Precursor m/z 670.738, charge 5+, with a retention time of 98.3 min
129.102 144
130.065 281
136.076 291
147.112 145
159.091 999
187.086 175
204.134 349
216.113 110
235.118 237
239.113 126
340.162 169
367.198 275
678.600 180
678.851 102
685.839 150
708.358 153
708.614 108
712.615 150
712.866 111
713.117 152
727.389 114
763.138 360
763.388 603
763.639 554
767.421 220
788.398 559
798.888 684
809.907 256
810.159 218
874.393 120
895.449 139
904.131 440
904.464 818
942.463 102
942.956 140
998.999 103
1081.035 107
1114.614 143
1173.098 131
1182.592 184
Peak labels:
ion	m/z
y_1	147.112
y_2	204.134
y_3	367.198
y_11++	685.839
y_13++	798.888
y_19+++	788.398
y_22+++	904.131
b_8	874.393
y_1-H2O	129.102
y_19-H2O++	1173.098
int(TTH)	340.162
int(PWIRVD)	767.421
Imm-Y	136.076
Imm-W	159.091
y_22+++ iso1	904.464
Rank 1: GGWTTHPHIPWIRVDPEC(+57.02)RC(+57.02)AVMLLYGK
Confidence: high
Elemental formula: C151H229N43O38S3
Calculated mass: 3348.6471 Da
Share of listed intensity explained: 53%
Bond coverage: 8 of 27
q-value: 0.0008
Taxon: Trichoplusia ni
Stretches of unproven order: G1-H6, P7-H8, P10-D15, P16-E17, C18-L25

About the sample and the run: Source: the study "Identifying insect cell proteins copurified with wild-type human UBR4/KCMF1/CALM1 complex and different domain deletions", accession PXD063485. Material from Trichoplusia ni was analysed. The sample: strain: High Five cells; material: purified recombinant human UBR4/KCMF1/CALM1 complex with copurified insect proteins; extract: HisTrap affinity and size-exclusion purification. The digestion used trypsin. Fragment spectra were generated by HCD and measured on Orbitrap Exploris 480.